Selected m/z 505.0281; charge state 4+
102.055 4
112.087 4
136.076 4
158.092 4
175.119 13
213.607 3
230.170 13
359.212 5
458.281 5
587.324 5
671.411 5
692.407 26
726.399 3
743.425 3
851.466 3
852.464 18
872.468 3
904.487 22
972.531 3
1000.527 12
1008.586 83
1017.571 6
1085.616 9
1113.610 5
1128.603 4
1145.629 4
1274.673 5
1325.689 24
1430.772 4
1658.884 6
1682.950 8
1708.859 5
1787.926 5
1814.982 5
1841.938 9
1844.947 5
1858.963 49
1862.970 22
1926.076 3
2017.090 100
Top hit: [TMT6plex]-EVEREQLPDK[TMT6plex]C[Carbamidomethyl]R 99%
Modified residues: a TMT 6/10/11-plex tag on the N-terminus, a TMT 6/10/11-plex tag on K10 and carbamidomethylation on C11
Molecular formula: C79[13C]8H147N23[15N]2O27S
Theoretical neutral mass: 2016.0828 Da
Precursor error: +0.2 ppm
Backbone bonds with an ion: 10 of 11
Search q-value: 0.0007
Measured neutral mass: 2016.083 Da
Annotation: {"175.119": "y1", "692.407": "y3", "904.487": "y5", "1017.571": "y6", "1145.629": "y7", "1274.673": "y8", "1430.772": "y9", "1658.884": "y11", "359.212": "b1", "458.281": "b2", "587.324": "b3", "743.425": "b4", "872.468": "b5", "1000.527": "b6", "1113.610": "b7", "1325.689": "b9", "1682.950": "b10", "158.092": "y1-17", "1128.603": "y7-17", "726.399": "b4-17", "972.531": "a6", "1085.616": "a7", "2017.090": "parent", "102.055": "Imm-E", "112.087": "Imm-R-17", "230.170": "intact tag"}

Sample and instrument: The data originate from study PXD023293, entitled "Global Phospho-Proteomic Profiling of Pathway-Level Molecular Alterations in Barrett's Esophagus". Organism(s): Homo sapiens. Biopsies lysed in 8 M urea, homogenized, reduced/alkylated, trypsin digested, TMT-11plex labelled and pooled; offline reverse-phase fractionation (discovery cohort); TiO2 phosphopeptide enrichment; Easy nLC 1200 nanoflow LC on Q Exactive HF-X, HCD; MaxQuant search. Conditions of this sample: material: esophageal biopsy; multiplexed: Barrett's esophagus, paired adjacent normal and non-Barrett's control biopsies. Enzyme used for proteolysis: trypsin. Which instrument? Q Exactive HF-X. Peaks come from MaxQuant's processed lists, in which most multiply charged fragments are given as 1+.